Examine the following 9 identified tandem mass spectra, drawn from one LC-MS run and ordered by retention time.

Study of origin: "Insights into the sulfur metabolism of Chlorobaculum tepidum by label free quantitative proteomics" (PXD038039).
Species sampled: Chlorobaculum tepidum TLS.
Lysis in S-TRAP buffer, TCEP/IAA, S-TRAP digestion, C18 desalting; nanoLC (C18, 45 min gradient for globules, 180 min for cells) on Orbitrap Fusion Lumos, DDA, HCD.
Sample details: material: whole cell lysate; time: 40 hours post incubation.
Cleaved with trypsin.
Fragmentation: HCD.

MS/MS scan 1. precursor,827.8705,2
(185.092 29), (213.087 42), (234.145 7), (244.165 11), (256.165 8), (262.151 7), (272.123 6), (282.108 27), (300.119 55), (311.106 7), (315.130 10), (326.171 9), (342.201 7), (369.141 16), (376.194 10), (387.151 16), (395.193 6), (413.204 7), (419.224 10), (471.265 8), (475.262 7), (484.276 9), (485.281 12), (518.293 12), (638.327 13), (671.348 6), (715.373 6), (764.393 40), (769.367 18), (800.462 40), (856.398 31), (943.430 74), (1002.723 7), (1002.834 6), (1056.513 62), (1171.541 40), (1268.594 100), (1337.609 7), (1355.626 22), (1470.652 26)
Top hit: SPDSPDLSSMYVNSR (confidence 99%)
Annotated peaks: 185.092 b2 | 213.087 internal PD | 262.151 y2 | 272.123 a3 | 282.108 b3-H2O | 300.119 b3 | 326.171 internal PDL | 369.141 b4-H2O | 376.194 y3 | 387.151 b4 | 413.204 internal SPDL | 475.262 y4 | 638.327 y5 | 769.367 y6 | 856.398 y7 | 943.430 y8 | 1056.513 y9 | 1171.541 y10 | 1268.594 y11 | 1337.609 y12-H2O | 1355.626 y12 | 1470.652 y13

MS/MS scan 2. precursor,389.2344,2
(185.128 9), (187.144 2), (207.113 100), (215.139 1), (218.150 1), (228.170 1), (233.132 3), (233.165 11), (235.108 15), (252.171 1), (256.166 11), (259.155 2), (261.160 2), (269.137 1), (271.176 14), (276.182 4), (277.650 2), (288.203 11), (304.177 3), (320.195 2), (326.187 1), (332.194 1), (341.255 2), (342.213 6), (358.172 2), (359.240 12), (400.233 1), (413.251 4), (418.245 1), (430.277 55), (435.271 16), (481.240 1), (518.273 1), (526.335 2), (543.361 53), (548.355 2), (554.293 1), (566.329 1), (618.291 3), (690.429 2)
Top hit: SFIAAIR (confidence 99%)
Annotated peaks: 185.128 internal IA | 207.113 a2 | 233.165 internal FI-CO | 235.108 b2 | 256.166 internal IAA | 261.160 internal FI | 271.176 y2-NH3 | 288.203 y2 | 320.195 a3 | 332.194 internal FIA | 342.213 y3-NH3 | 359.240 y3 | 413.251 y4-NH3 | 430.277 y4 | 526.335 y5-NH3 | 543.361 y5 | 690.429 y6

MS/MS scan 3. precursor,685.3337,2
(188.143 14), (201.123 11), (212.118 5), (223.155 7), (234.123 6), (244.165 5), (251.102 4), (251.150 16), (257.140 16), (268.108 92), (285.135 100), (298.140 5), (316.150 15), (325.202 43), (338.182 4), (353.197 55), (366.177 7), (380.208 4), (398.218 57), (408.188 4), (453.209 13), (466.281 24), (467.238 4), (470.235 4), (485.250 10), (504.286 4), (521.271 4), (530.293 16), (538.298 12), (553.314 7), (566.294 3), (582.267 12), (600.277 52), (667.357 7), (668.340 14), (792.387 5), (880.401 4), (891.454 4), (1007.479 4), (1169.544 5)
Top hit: SIDYVFDPQSAK (confidence 90%)
Annotated peaks: 201.123 b2 | 298.140 b3-H2O | 316.150 b3 | 530.293 y5 | 792.387 y7 | 891.454 y8 | 1169.544 y10

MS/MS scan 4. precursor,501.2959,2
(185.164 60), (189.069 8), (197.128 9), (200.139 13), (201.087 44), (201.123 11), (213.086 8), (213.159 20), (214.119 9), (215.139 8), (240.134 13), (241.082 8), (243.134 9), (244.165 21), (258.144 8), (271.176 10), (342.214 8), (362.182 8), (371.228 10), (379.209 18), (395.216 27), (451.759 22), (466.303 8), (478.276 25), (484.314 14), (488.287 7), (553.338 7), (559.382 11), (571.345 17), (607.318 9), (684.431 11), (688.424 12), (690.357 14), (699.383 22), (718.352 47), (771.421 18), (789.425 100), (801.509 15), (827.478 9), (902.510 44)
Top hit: AELEKLSLV (confidence 90%)
Annotated peaks: 201.087 b2 | 213.159 y2-H2O | 559.382 y5 | 688.424 y6 | 771.421 b7 | 801.509 y7

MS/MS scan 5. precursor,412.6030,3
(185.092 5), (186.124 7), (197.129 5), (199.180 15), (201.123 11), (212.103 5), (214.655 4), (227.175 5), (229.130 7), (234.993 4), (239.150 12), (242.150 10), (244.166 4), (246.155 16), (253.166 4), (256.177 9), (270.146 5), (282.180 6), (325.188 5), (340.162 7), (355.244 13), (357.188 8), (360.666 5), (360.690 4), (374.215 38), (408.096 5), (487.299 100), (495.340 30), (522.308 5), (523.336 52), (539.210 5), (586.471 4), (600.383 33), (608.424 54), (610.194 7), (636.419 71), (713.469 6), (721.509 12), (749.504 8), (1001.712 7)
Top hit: VRVPALILQAR (confidence 99%)
Annotated peaks: 197.129 internal VP | 199.180 internal LI-CO | 227.175 internal LI | 229.130 y2-NH3 | 239.150 b2-NH3 | 242.150 internal LQ | 246.155 y2 | 253.166 b5-H2O^2 | 256.177 b2 | 282.180 internal PAL | 355.244 b3 | 357.188 y3-NH3 | 374.215 y3 | 487.299 y4 | 495.340 a5 | 523.336 b5 | 600.383 y5 | 608.424 a6 | 636.419 b6 | 713.469 y6 | 721.509 a7 | 749.504 b7

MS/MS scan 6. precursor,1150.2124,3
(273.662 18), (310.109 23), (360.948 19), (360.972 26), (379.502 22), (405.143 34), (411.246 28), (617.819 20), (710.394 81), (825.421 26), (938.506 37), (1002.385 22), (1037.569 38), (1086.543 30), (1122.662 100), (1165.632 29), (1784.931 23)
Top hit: M(+15.99)QETDIQTAQNASTEYGATNIQVLDGIEHVR (confidence 90%)
Annotated peaks: 405.143 b3 | 411.246 y3 | 710.394 y6 | 825.421 y7 | 938.506 y8 | 1037.569 y9 | 1165.632 y10 | 1784.931 y16

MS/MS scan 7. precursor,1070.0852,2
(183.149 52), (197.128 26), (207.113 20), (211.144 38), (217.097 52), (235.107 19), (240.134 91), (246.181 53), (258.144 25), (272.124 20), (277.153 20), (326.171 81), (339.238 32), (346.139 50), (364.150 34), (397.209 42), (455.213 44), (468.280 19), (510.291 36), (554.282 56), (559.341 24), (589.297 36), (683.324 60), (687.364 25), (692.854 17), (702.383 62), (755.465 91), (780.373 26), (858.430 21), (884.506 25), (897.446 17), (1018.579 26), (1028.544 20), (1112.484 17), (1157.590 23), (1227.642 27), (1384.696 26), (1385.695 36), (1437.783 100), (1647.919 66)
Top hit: FSEKPIPIDEVEPVEAIVK (confidence 99%)
Annotated peaks: 183.149 internal PI-CO | 197.128 internal PV | 207.113 a2 | 211.144 internal PI | 217.097 b2-H2O | 235.107 b2 | 240.134 internal EK-H2O | 246.181 y2 | 258.144 internal EK | 326.171 internal PID | 339.238 internal KPI | 346.139 b3-H2O | 364.150 b3 | 397.209 internal PVEA | 455.213 internal PIDE | 468.280 internal EKPI | 510.291 internal PVEAI | 554.282 internal PIDEV | 559.341 y5 | 589.297 b5 | 683.324 internal PIDEVE | 692.854 b12^2 | 702.383 b6 | 755.465 y7 | 884.506 y8 | 1227.642 y11 | 1384.696 b12 | 1385.695 b12 iso1 | 1437.783 y13 | 1647.919 y15

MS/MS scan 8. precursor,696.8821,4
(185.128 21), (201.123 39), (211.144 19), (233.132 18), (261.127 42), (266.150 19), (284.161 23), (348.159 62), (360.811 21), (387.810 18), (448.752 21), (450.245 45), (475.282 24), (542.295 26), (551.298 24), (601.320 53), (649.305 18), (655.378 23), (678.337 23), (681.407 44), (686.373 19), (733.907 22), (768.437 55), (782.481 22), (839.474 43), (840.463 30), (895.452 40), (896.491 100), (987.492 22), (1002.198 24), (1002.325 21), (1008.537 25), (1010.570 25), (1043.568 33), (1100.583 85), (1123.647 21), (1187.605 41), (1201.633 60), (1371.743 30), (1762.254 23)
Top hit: SLM(+15.99)LANLKDGQILGLTGFGASGHQVLK (confidence 90%)
Annotated peaks: 185.128 internal LA | 201.123 b2 | 233.132 internal LM(+15.99)-CO | 261.127 internal LM(+15.99) | 284.161 b3-CH4SO | 348.159 b3 | 448.752 y9^2 | 601.320 y12^2 | 681.407 y6 | 686.373 y14^2 | 733.907 y15-H2O^2 | 768.437 y7 | 839.474 y8 | 896.491 y9 | 1043.568 y10 | 1100.583 y11 | 1187.605 b11 | 1201.633 y12 | 1371.743 y14

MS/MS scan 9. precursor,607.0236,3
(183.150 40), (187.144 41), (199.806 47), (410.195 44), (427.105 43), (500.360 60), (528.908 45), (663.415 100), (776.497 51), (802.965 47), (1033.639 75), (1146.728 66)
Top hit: LTTEDILEKIYLVLR (confidence 90%)
Annotated peaks: 187.144 a2 | 500.360 y4 | 663.415 y5 | 776.497 y6 | 802.965 y13^2 | 1033.639 y8 | 1146.728 y9